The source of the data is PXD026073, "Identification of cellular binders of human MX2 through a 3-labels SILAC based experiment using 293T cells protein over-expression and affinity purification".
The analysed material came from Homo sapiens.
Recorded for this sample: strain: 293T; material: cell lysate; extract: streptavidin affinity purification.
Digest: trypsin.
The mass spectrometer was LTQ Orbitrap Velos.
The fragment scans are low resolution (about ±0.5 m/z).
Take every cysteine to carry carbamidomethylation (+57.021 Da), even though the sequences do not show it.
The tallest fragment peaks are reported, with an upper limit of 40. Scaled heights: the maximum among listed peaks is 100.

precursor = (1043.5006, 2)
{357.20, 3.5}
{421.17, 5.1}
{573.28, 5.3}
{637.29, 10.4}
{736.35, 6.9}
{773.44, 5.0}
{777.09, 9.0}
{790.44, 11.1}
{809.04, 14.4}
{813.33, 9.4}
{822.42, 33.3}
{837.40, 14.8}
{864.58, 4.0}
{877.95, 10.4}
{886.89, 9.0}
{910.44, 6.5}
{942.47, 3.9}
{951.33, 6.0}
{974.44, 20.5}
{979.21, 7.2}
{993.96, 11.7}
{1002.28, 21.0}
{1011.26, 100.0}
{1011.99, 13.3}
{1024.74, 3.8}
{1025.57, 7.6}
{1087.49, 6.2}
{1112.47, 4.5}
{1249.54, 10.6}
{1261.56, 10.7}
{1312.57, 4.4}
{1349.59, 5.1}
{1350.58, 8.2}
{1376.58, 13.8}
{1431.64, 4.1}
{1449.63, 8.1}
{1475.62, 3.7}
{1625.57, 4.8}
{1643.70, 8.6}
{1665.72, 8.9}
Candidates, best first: unidentified